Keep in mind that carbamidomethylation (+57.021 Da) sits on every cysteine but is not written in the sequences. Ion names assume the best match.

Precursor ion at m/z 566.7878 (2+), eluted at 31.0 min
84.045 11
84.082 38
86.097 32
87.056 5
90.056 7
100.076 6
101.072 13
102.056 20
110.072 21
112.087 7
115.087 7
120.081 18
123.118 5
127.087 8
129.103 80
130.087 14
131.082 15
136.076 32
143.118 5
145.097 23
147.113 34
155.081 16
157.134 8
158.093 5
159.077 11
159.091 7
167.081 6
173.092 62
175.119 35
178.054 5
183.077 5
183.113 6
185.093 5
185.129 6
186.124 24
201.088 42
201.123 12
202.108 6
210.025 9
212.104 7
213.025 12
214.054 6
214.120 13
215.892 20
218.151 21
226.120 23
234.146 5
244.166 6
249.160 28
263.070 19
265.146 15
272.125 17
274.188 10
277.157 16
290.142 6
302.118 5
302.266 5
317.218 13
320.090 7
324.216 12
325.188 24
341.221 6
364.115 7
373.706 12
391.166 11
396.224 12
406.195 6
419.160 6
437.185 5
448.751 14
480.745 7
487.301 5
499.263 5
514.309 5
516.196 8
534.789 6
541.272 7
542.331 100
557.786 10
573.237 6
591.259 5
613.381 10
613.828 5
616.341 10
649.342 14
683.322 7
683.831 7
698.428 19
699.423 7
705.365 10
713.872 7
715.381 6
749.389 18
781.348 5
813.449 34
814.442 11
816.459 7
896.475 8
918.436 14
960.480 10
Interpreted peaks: 147.113 y1 +K | 218.151 y2 +A | 317.218 y3 +V | 542.331 y5 +PQ | 698.428 y7 +GV | 813.449 y8 +D | 960.480 y9 +M(+15.99) | 480.745 y9++ | 173.092 b2 +AT | 129.103 y1-H2O | 130.087 y1-NH3 | 201.123 y2-NH3 | 155.081 b2-H2O | 302.118 b3-H2O | 573.237 b6-H2O | 145.097 a2 | 534.789 precursor-CH4SO++ | 557.786 precursor-H2O++ | 272.125 internal DGV | 320.090 internal M(+15.99)DG | 325.188 internal VPQ | 364.115 internal TM(+15.99)D | 396.224 internal PQVA | 419.160 internal M(+15.99)DGV | 84.045 Imm-Q-NH3 | 84.082 Imm-K-NH3 | 101.072 Imm-Q
ID: ATM(+15.99)DGVPQVAK (99%)
Chemical formula: C47H81N13O17S; Protein's organism: Ectocarpus siliculosus; Measured neutral mass: 1131.561 Da

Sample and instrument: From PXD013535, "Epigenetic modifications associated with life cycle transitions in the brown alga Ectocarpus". Sample: Ectocarpus siliculosus. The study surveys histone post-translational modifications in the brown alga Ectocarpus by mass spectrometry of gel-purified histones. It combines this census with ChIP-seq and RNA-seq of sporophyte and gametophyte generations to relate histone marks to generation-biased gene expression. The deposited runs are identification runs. The sample: strain: Ec32; material: histones from isolated nuclei; extract: acid-extracted histones, SDS-PAGE gel band, protease digest. The peptides result from digestion with trypsin. MS2 spectra: HCD, acquired on Q Exactive HF-X.